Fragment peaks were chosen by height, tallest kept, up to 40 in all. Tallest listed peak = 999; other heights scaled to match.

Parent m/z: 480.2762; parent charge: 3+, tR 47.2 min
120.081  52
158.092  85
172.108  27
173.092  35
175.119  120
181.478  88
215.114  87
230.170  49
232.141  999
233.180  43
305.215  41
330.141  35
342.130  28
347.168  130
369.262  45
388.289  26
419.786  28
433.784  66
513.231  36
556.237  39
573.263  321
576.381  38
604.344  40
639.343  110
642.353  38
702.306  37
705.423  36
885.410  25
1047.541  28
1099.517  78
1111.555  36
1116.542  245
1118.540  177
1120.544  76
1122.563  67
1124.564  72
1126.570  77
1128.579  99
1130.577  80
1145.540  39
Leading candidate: [+304.2071]-K[+304.2071]EPEDGR
Confidence: confident
Modified residues: a TMTpro tag on the N-terminus and a TMTpro tag on K1
Molecular formula: C49[13C]14H105N13[15N]4O20
Calculated monoisotopic mass: 1437.8073 Da
Error: -0.4 ppm
Bonds covered: 5 of 6
Precursor neutral mass: 1437.807 Da
Order not fixed by the main ion series: P3-E4
Annotated peaks: 175.119 (y1 +R), 232.141 (y2 +G), 347.168 (y3 +D), 573.263 (y5 +PE), 702.306 (y6 +E), 369.262 (b1^2+ +[+304.2071]-K[+304.2071]), 433.784 (b2^2+ +E), 604.344 (b5^2+ +PED), 158.092 (y1-NH3), 215.114 (y2-NH3), 330.141 (y3-NH3), 556.237 (y5-NH3), 342.130 (internal PED), 305.215 (intact tag)

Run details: Organisms in this study: Homo sapiens and Mus musculus. Sample details: run type: fraction series; material: hippocampus; tmt channels: wild type and Crbn knockout mice (4 each); fraction: 14. Digestion protease: trypsin. Instrument = Orbitrap Eclipse; fragmentation = HCD.